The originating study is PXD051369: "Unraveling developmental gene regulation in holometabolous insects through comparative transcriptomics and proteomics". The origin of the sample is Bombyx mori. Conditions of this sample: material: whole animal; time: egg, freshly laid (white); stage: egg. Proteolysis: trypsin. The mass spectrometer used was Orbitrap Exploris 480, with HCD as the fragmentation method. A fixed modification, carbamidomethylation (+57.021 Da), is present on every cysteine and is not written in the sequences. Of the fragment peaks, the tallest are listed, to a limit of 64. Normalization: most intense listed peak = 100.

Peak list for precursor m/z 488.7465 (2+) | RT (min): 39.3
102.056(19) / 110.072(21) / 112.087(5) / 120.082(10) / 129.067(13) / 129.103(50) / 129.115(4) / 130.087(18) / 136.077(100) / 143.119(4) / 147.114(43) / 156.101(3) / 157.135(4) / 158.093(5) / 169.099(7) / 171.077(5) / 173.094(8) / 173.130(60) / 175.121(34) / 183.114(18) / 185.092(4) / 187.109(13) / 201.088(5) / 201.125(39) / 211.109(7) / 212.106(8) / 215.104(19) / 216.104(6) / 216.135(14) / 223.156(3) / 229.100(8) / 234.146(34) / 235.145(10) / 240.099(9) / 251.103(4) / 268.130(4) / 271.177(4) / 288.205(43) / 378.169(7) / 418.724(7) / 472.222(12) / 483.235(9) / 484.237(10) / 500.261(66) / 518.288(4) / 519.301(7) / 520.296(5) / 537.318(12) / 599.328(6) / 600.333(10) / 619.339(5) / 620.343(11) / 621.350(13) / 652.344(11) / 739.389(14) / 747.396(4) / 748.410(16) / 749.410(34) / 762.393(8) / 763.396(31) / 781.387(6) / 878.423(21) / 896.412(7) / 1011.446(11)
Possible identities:
  VDYVPNNR (prob. 0.98)
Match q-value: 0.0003
Residues whose order the peaks leave open: V1-D2, P5-N7
Peak identities:
* 136.077 = Imm-Y
* 500.261 = y4
* 175.121 = y1
* 215.104 = b2
* 187.109 = a2
* 483.235 = y4-NH3
* 762.393 = y6
* 378.169 = b3
* 599.328 = y5
* 158.093 = y1-NH3
* 112.087 = Imm-R-NH3
* 129.115 = Imm-R